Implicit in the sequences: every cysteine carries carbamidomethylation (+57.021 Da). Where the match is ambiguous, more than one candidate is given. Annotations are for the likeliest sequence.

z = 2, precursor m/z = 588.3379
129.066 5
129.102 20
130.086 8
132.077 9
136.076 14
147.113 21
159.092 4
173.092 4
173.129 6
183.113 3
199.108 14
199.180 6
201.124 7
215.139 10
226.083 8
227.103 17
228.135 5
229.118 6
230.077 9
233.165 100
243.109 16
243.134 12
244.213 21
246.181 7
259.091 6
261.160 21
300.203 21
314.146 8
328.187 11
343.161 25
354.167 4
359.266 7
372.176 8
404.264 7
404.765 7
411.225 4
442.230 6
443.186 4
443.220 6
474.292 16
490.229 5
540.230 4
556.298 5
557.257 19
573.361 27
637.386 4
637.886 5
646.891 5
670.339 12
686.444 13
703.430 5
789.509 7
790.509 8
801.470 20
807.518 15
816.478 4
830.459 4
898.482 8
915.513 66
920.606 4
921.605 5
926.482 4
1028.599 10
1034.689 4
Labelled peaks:
ion	m/z
y1 +K	147.113
y2 +V	246.181
y3 +I	359.266
y4 +D	474.292
y5 +V	573.361
y6 +I	686.444
y7 +D	801.470
y8 +N	915.513
y9 +L	1028.599
b2 +FL	261.160
b4 +ND	490.229
y1-H2O	129.102
y1-NH3	130.086
y8-NH3	898.482
a2	233.165
int(DI-CO)	201.124
int(LN)	228.135
int(DI)	229.118
int(ND)	230.077
int(DIV)	328.187
int(LND)	343.161
int(NDIV)	442.230
Sequence: FLNDIVDIVK - 99%
Elemental formula: C55H90N12O16; Calculated monoisotopic mass: 1174.6598 Da; Share of listed intensity explained: 56%; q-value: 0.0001; Residues whose order the peaks leave open: none

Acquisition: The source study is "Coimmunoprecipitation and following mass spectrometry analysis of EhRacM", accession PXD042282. The sample analysed here came from Entamoeba histolytica HM-1:IMSS. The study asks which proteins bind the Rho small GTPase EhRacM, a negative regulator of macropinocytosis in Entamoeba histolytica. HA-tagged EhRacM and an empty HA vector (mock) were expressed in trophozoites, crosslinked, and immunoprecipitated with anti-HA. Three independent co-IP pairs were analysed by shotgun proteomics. Sample details: strain: HM-1:IMSS; material: trophozoites; genotype: empty vector (pEhEx-HA mock); treatment: DSP crosslinking; medium: BIS medium; extract: anti-HA co-immunoprecipitation eluate. Proteins were proteolysed with trypsin. Which instrument? Orbitrap Fusion Lumos.